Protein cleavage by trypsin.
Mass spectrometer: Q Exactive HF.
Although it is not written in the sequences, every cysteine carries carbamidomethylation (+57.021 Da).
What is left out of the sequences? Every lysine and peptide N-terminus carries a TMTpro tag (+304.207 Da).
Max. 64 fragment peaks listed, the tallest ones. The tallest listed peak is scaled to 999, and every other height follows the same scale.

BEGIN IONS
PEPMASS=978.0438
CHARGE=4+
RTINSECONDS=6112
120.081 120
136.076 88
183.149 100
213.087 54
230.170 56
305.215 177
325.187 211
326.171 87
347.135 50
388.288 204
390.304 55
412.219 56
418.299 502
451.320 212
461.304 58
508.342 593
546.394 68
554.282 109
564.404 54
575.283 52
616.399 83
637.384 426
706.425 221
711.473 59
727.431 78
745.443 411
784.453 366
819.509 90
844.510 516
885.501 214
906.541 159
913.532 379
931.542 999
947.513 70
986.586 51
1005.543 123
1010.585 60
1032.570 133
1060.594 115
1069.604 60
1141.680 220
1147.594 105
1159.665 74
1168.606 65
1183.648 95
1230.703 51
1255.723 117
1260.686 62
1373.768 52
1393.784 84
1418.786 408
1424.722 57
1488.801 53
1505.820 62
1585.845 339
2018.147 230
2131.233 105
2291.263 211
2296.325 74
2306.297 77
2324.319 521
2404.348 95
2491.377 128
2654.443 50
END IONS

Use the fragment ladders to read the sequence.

Converting the precursor at m/z 978.0438 (4+) to neutral mass gives 3908.146 Da.

y series from the C-terminal end, starting value H2O + H+ (19.018):
y1 451.320: +432.302 = K(+304.21)
y2 508.342: +57.022 = G
y3 637.384: +129.042 = E
y4 784.453: +147.069 = F
y5 885.501: +101.048 = T
y6 1032.570: +147.069 = F
y7 1147.594: +115.024 = D
y8 1260.686: +113.092 = L/I
y9 1373.768: +113.082 = L/I
y10 1488.801: +115.033 = D
y11 1585.845: +97.044 = P
y12 2018.147: +432.302 = K(+304.21)
y13 2131.233: +113.086 = L/I
y14 2291.263: +160.030 = C(+57.02)
y15 2404.348: +113.085 = L/I
y16 2491.377: +87.029 = S
y17 2654.443: +163.066 = Y
MH+ exceeds the last y ion by 1254.71, corresponding to a gap (residues unknown)

b-ion series, N-terminus onward, starting at 1.007 (a proton):
b1 418.299: +417.292 = L/I with the terminal +304.21
b3 616.399: +198.100 = a gap that could be P + T
b4 745.443: +129.044 = E
b5 844.510: +99.067 = V
b6 931.542: +87.032 = S
b8 1141.680: +210.138 = a gap that could be L/I + P
b9 1255.723: +114.043 = N
b10 1418.786: +163.063 = Y
b11 1505.820: +87.034 = S
b? 2324.319: +818.499 = a gap (residues unknown)

Together the steps give L<198.100>EVS<210.138>NYSLCLKPDLLDFTFEGK, with each open stretch written as its mass. L = Leu or Ile.

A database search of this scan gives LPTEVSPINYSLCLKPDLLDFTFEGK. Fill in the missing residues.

PT accounts for the 198.100 gap (calc. 198.100).
PI accounts for the 210.138 gap (calc. 210.137).
The peptide's calculated mass is 3908.147 Da.

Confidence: 99%
Labelled peaks: 451.320 (y1), 508.342 (y2), 637.384 (y3), 784.453 (y4), 885.501 (y5), 1032.570 (y6), 1147.594 (y7), 1260.686 (y8), 1373.768 (y9), 1488.801 (y10), 1585.845 (y11), 2018.147 (y12), 2131.233 (y13), 2291.263 (y14), 2404.348 (y15), 2491.377 (y16), 2654.443 (y17), 418.299 (b1), 616.399 (b3), 745.443 (b4), 844.510 (b5), 931.542 (b6), 1141.680 (b8), 1255.723 (b9), 1418.786 (b10), 1505.820 (b11), 2324.319 (b15), 727.431 (b4-18), 913.532 (b6-18), 1010.585 (b7-18), 2306.297 (b15-18), 390.304 (a1), 2296.325 (a15), 213.087 (int. PD), 325.187 (int. PIN), 326.171 (int. PDL), 412.219 (int. SPIN), 546.394 (int. LK), 554.282 (int. PDLLD), 575.283 (int. PINYS), 706.425 (int. CLK), 819.509 (int. LCLK), 120.081 (imm(F)), 136.076 (imm(Y)), 305.215 (cleaved tag)